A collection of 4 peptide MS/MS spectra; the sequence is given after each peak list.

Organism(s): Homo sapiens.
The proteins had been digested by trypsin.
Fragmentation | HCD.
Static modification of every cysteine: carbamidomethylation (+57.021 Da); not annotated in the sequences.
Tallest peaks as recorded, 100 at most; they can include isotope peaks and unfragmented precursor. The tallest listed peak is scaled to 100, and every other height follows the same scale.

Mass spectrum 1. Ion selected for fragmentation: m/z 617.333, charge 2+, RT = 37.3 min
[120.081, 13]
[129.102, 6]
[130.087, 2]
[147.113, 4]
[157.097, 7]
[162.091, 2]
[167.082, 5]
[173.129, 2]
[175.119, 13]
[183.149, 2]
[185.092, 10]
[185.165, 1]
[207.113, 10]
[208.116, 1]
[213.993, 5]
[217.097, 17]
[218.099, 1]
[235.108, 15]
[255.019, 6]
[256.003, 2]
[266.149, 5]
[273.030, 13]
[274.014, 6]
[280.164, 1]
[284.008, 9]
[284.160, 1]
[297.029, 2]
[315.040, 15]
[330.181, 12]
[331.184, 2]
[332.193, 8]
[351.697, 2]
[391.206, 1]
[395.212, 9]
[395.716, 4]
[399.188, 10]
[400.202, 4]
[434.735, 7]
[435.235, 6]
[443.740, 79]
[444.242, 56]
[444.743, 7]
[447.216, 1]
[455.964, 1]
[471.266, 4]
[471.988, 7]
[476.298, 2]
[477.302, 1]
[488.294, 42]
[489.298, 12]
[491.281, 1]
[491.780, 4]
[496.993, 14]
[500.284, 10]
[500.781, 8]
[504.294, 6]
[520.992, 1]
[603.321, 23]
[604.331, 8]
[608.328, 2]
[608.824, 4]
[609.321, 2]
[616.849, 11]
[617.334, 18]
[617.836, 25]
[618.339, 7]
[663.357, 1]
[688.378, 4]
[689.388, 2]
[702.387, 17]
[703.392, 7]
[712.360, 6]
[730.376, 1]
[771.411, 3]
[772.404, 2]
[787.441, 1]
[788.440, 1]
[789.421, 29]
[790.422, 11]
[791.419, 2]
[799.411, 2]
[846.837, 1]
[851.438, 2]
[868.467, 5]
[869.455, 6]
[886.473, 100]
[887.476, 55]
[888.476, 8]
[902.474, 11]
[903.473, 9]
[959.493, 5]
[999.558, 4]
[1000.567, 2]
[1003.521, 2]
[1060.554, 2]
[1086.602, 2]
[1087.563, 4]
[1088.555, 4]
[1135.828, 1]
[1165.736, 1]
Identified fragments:
175.119 y1
488.294 y4
603.321 y5
702.387 y6
351.697 y6^2
789.421 y7
395.212 y7^2
886.473 y8
443.740 y8^2
999.558 y9
500.284 y9^2
235.108 b2
471.266 y4-NH3
771.411 y7-H2O
868.467 y8-H2O
869.455 y8-NH3
434.735 y8-H2O^2
491.281 y9-H2O^2
217.097 b2-H2O
330.181 b3-H2O
207.113 a2
608.328 prec-H2O^2
608.824 prec-NH3^2
617.334 prec^2
157.097 PS-CO internal
167.082 PS-H2O internal
185.092 PS internal
266.149 PSV-H2O internal
284.160 PSV internal
399.188 PSVD internal
120.081 immonium F
208.116 a2 M+1
218.099 b2-H2O M+1
331.184 b3-H2O M+1
395.716 y7^2 M+1
435.235 y8-H2O^2 M+1
444.242 y8^2 M+1
444.743 y8^2 M+2
489.298 y4 M+1
500.781 y9^2 M+1
609.321 prec-NH3^2 M+1
617.836 prec^2 M+1
618.339 prec^2 M+2
703.392 y6 M+1
790.422 y7 M+1
791.419 y7 M+2
887.476 y8 M+1
888.476 y8 M+2
1000.567 y9 M+1
Candidate sequences:
#1 FSLPSVDGQKR (secure)
Modified residues: none; Chemical formula: C54H88N16O17; Backbone bonds with an ion: 7 of 10

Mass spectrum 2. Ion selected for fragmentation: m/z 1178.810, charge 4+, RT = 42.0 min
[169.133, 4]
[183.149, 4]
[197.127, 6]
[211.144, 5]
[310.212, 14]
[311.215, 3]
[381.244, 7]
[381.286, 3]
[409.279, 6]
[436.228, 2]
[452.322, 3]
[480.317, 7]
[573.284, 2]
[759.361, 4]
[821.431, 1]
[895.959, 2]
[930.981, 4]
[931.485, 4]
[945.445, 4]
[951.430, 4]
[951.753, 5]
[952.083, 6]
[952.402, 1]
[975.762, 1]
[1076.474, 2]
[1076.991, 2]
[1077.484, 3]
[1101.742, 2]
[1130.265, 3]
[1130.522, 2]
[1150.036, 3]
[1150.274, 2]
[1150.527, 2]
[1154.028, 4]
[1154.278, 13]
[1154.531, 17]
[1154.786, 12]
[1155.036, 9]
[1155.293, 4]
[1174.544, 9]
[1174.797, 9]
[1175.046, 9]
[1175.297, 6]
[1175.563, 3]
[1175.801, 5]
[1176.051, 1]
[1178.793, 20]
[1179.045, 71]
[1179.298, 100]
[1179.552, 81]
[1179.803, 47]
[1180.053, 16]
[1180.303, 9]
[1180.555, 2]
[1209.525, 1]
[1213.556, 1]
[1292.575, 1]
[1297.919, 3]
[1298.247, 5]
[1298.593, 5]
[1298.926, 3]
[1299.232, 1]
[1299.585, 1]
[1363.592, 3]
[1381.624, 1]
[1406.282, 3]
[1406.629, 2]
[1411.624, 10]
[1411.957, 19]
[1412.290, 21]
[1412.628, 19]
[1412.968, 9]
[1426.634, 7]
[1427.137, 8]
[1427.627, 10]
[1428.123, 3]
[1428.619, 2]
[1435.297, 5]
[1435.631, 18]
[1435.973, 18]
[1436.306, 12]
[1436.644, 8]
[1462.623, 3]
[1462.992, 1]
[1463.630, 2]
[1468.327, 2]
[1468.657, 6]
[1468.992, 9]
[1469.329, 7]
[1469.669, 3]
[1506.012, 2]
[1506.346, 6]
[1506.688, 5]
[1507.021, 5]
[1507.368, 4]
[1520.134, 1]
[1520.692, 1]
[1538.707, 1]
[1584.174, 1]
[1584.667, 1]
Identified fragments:
436.228 y3
573.284 y4
759.361 y5
945.445 y6
1076.474 y7
1363.592 y9
1426.634 y22^2
951.430 y22^3
1297.919 y31^3
1411.624 y34^3
1435.297 y35^3
1468.327 y36^3
1506.012 y37^3
1154.028 y38^4
197.127 b2
310.212 b3
409.279 b4
480.317 b5
821.431 b8
930.981 b17^2
169.133 a2
381.286 a4
452.322 a5
1174.544 prec-NH3^4
183.149 PL-CO internal
211.144 PL internal
311.215 b3 M+1
931.485 b17^2 M+1
1077.484 y7 M+1
1154.278 y38^4 M+1
1154.531 y38^4 M+2
1154.786 y38^4 M+3
1174.797 prec-NH3^4 M+1
1175.046 prec-NH3^4 M+2
1175.297 prec-NH3^4 M+3
1298.247 y31^3 M+1
1298.593 y31^3 M+2
1298.926 y31^3 M+3
1411.957 y34^3 M+1
1412.290 y34^3 M+2
1412.628 y34^3 M+3
1427.137 y22^2 M+1
1427.627 y22^2 M+2
1428.123 y22^2 M+3
1435.631 y35^3 M+1
1435.973 y35^3 M+2
1436.306 y35^3 M+3
1468.657 y36^3 M+1
1468.992 y36^3 M+2
1469.329 y36^3 M+3
1506.346 y37^3 M+1
1506.688 y37^3 M+2
1507.021 y37^3 M+3
Candidate sequences:
#1 VPLVAPEDLRDDIIENAPTTHTEEYSGEEKTWMWWHNFR (probable)
Modified residues: none; Chemical formula: C212H307N55O66S; Backbone bonds with an ion: 13 of 38

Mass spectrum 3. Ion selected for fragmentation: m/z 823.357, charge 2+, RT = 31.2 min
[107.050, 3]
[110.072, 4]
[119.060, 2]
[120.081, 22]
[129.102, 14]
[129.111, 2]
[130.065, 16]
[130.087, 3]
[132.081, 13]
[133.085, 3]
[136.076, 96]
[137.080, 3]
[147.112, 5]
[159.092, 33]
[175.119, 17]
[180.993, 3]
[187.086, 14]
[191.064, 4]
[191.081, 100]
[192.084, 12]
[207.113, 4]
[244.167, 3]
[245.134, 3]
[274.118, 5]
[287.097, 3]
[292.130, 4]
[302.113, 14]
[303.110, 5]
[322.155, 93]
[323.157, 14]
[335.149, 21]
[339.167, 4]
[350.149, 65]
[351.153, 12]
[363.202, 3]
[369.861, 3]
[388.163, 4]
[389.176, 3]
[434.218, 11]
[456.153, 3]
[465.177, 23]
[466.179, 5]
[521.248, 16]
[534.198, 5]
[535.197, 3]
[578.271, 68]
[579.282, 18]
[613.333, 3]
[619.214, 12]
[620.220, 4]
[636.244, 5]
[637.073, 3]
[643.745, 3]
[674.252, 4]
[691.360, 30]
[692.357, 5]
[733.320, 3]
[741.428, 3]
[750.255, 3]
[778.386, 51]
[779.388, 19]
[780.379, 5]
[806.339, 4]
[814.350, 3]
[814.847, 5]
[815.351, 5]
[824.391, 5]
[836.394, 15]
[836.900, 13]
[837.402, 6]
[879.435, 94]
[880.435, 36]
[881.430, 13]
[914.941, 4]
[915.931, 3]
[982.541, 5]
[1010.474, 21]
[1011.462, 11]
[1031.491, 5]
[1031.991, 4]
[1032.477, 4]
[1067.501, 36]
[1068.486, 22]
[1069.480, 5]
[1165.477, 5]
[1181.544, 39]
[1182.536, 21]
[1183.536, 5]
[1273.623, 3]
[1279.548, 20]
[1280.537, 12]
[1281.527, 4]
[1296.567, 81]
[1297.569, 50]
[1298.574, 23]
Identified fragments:
175.119 y1
335.149 y2
434.218 y3
521.248 y4
578.271 y5
691.360 y6
778.386 y7
879.435 y8
1010.474 y9
1067.501 y10
1181.544 y11
1296.567 y12
350.149 b2
465.177 b3
636.244 b5
1279.548 y12-NH3
733.320 y13-NH3^2
619.214 b5-NH3
750.255 b6-NH3
322.155 a2
814.350 prec-H2O^2
814.847 prec-NH3^2
274.118 WD-CO internal
287.097 DNG internal
302.113 WD internal
303.110 NGM internal
136.076 immonium Y
159.092 immonium W
137.080 immonium Y M+1
323.157 a2 M+1
351.153 b2 M+1
466.179 b3 M+1
620.220 b5-NH3 M+1
692.357 y6 M+1
779.388 y7 M+1
815.351 prec-NH3^2 M+1
880.435 y8 M+1
1297.569 y12 M+1
1298.574 y12 M+2
Candidate sequences:
#1 YWDNGMTSLGSVCR (secure)
Modified residues: only the fixed ones; Chemical formula: C69H104N20O23S2; Backbone bonds with an ion: 12 of 13

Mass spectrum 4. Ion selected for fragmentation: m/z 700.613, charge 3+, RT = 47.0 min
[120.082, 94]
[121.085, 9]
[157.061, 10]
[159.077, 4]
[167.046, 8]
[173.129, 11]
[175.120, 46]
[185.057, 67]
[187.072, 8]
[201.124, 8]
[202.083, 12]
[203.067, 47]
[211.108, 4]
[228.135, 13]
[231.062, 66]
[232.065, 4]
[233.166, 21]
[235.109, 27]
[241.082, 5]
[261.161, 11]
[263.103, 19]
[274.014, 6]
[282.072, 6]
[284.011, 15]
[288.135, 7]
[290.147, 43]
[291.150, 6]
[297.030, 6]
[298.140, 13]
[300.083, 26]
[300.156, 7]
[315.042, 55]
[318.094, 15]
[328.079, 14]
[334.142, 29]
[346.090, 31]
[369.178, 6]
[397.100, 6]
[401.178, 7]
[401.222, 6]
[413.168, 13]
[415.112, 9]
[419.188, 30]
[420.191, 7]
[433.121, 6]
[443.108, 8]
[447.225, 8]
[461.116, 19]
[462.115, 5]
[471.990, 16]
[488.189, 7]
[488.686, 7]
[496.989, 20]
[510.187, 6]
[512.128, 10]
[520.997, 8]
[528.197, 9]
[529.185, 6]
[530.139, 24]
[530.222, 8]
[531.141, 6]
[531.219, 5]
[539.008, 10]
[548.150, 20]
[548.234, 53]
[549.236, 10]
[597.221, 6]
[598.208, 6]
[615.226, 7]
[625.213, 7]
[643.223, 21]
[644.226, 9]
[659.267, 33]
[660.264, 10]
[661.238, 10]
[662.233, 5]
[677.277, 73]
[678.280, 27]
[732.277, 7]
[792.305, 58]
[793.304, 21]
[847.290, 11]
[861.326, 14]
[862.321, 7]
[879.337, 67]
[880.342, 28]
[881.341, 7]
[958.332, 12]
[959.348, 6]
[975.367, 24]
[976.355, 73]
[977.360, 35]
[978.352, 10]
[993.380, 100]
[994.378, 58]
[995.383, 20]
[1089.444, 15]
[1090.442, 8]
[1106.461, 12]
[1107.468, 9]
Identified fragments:
175.120 y1
290.147 y2
419.188 y3
548.234 y4
677.277 y5
792.305 y6
879.337 y7
993.380 y8
1106.461 y9
231.062 b2
346.090 b3
461.116 b4
548.150 b5
661.238 b6
732.277 b7
401.178 y3-H2O
530.222 y4-H2O
659.267 y5-H2O
861.326 y7-H2O
975.367 y8-H2O
488.189 y8-H2O^2
488.686 y8-NH3^2
328.079 b3-H2O
443.108 b4-H2O
530.139 b5-H2O
643.223 b6-H2O
976.355 b9-H2O
1089.444 b10-H2O
203.067 a2
318.094 a3
433.121 a4
159.077 AD-CO internal
173.129 SI-CO internal
187.072 AD internal
201.124 SI internal
202.083 NS internal
228.135 LN internal
233.166 FL-CO internal
235.109 DF-CO internal
261.161 FL internal
263.103 DF internal
300.156 IAD internal
334.142 ADF internal
447.225 IADF internal
120.082 immonium F
121.085 immonium F M+1
232.065 b2 M+1
291.150 y2 M+1
420.191 y3 M+1
462.115 b4 M+1
531.141 b5-H2O M+1
549.236 y4 M+1
644.226 b6-H2O M+1
678.280 y5 M+1
793.304 y6 M+1
862.321 y7-H2O M+1
880.342 y7 M+1
881.341 y7 M+2
977.360 b9-H2O M+1
994.378 y8 M+1
995.383 y8 M+2
1090.442 b10-H2O M+1
1107.468 y9 M+1
Candidate sequences:
#1 DDDDSIADFLNSDEEEDR (secure)
Modified residues: none; Chemical formula: C83H122N22O42; Backbone bonds with an ion: 15 of 17